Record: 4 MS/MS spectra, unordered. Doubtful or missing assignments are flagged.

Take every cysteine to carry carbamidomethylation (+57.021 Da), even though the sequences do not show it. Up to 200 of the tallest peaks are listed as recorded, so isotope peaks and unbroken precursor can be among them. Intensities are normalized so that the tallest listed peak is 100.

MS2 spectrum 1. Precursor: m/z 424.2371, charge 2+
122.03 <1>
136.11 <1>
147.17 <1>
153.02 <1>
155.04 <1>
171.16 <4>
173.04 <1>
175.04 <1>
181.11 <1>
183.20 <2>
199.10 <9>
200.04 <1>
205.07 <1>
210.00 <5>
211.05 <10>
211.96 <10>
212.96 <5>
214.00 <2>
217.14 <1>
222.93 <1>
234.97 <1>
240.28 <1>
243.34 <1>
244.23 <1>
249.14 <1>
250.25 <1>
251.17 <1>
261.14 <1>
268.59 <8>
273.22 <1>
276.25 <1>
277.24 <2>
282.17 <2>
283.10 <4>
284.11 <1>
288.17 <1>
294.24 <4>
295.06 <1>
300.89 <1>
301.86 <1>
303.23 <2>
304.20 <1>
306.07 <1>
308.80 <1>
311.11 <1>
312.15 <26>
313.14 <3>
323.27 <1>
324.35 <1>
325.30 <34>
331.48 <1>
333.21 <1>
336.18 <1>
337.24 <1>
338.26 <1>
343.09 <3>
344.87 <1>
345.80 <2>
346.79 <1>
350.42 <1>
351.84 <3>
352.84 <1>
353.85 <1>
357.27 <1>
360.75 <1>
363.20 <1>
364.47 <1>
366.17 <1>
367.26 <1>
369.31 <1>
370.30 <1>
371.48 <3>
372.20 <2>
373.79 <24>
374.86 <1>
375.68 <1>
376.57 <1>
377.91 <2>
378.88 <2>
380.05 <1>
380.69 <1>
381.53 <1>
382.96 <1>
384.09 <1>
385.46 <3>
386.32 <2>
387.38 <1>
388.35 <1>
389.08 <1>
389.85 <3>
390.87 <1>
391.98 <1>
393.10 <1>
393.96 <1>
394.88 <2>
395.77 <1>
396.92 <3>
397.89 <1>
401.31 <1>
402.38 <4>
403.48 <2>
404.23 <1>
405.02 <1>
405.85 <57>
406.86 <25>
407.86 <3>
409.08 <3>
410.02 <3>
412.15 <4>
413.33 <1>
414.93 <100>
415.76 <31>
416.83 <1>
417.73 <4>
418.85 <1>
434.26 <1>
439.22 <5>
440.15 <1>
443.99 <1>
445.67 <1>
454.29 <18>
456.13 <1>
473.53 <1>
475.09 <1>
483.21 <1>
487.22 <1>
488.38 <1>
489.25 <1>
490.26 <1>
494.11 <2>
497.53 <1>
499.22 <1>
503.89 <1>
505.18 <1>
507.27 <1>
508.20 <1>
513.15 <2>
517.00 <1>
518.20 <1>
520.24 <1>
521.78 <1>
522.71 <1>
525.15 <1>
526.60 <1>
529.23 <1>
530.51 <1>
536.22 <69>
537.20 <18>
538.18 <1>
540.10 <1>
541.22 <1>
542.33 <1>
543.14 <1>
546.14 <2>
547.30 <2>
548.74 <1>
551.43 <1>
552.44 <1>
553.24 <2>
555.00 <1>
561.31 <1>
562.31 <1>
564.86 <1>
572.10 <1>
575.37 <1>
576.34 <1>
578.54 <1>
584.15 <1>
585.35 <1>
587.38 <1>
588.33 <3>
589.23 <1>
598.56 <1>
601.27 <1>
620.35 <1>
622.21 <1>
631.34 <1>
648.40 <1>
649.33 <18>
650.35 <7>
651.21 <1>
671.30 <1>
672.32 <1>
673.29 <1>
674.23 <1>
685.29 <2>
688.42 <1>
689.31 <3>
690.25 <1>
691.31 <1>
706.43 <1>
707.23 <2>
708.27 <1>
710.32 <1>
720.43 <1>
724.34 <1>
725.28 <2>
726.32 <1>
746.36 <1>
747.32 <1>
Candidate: TPLPYTR
Conf.: 0.40
Other candidates: nothing close
Fragment annotation: [(171.16, "a2"), (199.10, "b2"), (268.59, "y4^2+"), (294.24, "b3-H2O"), (312.15, "b3"), (325.30, "y5^2+"), (373.79, "y6^2+"), (414.93, "precursor-H2O^2+"), (439.22, "y3"), (440.15, "y3 isotope"), (536.22, "y4"), (537.20, "y4 isotope"), (649.33, "y5"), (650.35, "y5 isotope")]

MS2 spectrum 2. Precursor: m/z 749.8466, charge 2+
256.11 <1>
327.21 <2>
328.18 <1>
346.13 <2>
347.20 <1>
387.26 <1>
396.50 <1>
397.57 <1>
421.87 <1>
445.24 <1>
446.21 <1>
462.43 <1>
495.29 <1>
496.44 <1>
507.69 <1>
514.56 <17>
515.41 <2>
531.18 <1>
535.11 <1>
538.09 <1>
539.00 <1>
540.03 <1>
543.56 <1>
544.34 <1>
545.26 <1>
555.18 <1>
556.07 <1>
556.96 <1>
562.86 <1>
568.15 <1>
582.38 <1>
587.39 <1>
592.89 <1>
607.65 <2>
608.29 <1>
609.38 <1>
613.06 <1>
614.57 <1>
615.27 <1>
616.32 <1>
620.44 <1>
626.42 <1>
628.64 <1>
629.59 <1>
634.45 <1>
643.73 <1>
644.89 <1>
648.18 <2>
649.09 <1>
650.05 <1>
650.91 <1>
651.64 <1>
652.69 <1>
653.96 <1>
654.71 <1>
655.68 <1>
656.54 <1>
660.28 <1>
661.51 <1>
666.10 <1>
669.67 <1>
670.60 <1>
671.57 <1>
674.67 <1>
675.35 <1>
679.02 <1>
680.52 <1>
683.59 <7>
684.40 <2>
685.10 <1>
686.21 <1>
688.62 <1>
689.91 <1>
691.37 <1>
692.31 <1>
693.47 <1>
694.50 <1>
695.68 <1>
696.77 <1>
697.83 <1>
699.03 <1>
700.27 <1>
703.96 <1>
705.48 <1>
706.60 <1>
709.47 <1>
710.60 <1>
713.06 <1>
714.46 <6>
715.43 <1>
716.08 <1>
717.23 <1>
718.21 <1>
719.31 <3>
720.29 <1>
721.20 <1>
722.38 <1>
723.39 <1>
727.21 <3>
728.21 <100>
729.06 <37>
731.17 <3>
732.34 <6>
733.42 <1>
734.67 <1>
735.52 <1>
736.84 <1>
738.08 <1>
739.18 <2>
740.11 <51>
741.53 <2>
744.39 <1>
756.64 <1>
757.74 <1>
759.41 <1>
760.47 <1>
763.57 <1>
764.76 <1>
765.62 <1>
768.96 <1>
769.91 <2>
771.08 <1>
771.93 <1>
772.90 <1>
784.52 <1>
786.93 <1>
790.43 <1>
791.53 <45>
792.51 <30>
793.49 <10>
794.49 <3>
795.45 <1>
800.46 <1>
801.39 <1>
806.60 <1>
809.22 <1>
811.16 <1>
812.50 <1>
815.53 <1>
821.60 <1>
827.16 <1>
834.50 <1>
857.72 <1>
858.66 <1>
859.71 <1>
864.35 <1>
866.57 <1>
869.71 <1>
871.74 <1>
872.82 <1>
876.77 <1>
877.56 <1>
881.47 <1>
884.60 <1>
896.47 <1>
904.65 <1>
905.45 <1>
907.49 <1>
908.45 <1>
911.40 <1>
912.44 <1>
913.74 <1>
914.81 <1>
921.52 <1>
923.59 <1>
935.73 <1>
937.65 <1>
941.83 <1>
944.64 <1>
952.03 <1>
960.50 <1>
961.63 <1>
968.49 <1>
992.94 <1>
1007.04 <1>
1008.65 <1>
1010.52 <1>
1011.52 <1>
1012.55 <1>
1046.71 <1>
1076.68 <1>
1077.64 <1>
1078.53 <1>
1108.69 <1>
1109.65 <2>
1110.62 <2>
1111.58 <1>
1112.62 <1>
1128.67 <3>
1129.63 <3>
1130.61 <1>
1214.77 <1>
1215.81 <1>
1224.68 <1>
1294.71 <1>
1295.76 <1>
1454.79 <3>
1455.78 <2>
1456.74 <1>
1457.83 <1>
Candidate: unassigned

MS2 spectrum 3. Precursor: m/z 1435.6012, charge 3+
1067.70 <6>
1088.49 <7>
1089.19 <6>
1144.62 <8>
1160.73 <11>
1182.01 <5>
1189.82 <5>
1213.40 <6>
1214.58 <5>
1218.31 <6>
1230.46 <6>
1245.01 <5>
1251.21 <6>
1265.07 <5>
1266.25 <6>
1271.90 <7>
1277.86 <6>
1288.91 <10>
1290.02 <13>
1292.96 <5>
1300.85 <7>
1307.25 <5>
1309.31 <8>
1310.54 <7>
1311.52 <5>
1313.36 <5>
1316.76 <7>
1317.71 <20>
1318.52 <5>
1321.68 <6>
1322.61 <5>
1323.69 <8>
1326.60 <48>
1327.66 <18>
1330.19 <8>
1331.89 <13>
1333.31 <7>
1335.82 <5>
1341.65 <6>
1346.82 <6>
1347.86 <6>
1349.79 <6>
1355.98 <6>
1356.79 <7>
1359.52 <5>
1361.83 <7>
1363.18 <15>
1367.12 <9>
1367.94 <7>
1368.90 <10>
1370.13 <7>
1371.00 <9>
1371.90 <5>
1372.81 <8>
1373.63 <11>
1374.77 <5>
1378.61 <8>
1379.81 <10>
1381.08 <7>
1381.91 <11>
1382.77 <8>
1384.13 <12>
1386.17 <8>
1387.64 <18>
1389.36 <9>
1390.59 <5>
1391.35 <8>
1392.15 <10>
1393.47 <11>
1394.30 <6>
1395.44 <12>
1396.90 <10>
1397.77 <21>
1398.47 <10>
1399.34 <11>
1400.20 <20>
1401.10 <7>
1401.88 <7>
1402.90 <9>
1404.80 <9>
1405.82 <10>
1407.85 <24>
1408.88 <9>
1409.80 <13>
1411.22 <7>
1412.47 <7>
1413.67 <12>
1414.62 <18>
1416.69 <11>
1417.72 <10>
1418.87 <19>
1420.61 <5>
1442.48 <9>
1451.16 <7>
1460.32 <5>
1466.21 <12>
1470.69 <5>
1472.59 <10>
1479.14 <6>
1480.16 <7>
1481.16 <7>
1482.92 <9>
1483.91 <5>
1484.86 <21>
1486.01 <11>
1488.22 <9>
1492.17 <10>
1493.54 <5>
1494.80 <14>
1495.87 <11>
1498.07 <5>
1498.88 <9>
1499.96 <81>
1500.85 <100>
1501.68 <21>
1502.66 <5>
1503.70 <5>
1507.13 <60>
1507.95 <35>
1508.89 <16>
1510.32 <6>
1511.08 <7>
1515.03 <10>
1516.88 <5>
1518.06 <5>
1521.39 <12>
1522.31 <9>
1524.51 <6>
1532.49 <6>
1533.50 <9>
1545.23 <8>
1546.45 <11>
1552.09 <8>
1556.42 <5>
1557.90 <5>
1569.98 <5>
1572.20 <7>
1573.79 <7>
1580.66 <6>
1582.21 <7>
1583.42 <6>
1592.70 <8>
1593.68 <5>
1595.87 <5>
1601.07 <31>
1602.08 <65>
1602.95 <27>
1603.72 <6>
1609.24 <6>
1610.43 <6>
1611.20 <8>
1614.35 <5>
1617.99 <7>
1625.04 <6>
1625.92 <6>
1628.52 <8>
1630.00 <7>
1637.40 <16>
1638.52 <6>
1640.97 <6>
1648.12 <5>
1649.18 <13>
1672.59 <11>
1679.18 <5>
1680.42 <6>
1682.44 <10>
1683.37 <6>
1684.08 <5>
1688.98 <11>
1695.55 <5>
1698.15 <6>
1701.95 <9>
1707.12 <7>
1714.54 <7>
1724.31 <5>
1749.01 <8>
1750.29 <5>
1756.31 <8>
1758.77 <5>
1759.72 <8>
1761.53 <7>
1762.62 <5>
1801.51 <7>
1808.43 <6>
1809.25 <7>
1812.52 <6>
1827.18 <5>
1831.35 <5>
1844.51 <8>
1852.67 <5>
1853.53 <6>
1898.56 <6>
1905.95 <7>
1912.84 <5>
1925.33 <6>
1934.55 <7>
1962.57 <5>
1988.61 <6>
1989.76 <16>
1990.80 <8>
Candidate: not identified

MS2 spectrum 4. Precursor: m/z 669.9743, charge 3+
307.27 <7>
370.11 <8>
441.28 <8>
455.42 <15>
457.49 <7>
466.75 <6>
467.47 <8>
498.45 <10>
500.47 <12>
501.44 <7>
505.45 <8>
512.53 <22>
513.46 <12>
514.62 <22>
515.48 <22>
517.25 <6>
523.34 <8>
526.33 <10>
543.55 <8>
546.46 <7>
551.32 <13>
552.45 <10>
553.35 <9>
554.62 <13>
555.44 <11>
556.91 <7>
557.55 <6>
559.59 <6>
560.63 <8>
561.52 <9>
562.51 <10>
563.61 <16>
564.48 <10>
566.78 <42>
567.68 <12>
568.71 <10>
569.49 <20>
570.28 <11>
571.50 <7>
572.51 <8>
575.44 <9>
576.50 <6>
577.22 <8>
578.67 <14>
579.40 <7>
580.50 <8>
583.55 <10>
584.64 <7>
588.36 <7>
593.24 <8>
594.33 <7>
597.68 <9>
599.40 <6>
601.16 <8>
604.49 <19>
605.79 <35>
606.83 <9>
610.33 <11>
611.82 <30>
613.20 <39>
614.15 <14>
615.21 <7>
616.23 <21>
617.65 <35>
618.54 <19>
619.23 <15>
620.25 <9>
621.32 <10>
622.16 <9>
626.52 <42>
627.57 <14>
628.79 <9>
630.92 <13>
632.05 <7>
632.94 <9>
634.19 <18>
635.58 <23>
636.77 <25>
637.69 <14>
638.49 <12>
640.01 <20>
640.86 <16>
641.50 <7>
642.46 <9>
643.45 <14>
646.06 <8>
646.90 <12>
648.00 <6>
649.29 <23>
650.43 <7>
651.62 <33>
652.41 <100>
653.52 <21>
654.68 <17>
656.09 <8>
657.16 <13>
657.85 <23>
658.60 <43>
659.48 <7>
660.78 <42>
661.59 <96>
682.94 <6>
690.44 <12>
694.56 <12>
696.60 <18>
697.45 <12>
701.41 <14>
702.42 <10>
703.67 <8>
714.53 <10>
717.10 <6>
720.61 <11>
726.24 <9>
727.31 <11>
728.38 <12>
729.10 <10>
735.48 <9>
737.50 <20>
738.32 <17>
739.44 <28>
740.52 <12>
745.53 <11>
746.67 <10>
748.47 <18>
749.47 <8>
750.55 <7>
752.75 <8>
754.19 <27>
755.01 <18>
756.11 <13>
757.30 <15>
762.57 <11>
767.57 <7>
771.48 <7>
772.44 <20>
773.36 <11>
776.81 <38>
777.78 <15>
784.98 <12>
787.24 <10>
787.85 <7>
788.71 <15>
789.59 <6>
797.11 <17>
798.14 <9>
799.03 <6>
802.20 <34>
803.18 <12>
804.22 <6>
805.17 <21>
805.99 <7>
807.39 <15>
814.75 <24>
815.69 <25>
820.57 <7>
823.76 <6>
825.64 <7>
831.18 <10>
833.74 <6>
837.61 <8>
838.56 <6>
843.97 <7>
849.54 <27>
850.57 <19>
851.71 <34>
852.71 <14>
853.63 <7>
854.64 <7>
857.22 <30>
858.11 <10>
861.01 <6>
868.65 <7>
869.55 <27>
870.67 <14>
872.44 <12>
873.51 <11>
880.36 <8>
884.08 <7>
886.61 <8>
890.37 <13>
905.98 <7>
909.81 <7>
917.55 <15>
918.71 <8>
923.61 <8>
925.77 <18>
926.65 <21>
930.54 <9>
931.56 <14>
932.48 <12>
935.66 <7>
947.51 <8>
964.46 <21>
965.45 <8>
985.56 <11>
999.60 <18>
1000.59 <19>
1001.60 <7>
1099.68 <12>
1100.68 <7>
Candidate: no peptide assigned

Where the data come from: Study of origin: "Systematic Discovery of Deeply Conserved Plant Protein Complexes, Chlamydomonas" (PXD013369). Sample from Chlamydomonas reinhardtii. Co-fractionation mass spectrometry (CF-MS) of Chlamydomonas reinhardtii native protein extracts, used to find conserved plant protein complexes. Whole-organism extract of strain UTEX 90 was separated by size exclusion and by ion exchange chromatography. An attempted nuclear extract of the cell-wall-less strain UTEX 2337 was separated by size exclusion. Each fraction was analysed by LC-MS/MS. The protease used was trypsin. Fragments were measured at unit resolution, so match them within 0.5 m/z.